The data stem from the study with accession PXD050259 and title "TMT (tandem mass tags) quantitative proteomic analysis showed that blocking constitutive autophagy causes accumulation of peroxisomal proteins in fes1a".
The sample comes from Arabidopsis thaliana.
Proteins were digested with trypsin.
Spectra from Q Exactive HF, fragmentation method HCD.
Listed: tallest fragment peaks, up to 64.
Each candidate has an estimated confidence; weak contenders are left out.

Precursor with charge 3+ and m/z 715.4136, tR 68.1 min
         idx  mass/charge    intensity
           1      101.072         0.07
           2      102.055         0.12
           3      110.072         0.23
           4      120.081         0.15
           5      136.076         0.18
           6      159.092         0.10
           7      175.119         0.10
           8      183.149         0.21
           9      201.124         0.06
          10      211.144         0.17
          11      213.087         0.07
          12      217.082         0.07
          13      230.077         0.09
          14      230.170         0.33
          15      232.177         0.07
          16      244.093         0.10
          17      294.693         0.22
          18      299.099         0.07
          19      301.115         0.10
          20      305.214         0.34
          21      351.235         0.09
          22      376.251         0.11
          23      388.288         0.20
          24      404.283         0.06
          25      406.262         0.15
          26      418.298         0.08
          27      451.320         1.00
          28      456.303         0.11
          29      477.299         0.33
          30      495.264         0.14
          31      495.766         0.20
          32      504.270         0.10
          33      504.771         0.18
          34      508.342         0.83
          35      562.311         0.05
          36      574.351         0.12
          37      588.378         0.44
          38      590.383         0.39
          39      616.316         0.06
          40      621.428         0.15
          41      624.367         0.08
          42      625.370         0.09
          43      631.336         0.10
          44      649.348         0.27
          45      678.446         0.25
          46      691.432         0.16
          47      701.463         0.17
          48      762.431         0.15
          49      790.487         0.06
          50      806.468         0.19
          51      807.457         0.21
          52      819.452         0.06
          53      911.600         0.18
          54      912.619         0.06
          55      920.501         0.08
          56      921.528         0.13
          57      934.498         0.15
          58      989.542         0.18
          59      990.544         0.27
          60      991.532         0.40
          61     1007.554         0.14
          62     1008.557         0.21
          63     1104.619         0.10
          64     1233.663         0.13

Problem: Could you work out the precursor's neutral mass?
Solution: Subtract 1.00728 from the m/z and multiply the result by 3: 2143.219 Da.

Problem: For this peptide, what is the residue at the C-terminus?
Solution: K, that is, lysine.

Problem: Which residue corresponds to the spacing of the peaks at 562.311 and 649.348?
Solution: The spacing comes out at 87.037. That corresponds to serine (S), residue mass 87.032.

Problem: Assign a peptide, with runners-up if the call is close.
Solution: (+304.21)-AEGSIGDGLEPILHK(+304.21), 99%

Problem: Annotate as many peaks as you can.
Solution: Imm-E = 102.055, Imm-H = 110.072, int. GDG = 230.077, y2²⁺ = 294.693, cleaved tag = 305.214, y3²⁺ = 351.235, b1 = 376.251, y1 = 451.320, y5²⁺ = 456.303, a2 = 477.299, b3 = 562.311, y2 = 588.378, b4-H2O = 631.336, b4 = 649.348, y3 = 701.463, b5 = 762.431, b6 = 819.452, y5 = 911.600
Looks chimeric with: (+304.21)-TALTDNSIVDQGLGK(+304.21)/3 at m/z 714.07, with y2 = 508.342, b3 = 590.383, y3 = 621.428, y4 = 678.446, b4 = 691.432, b6 = 920.501, y6 = 921.528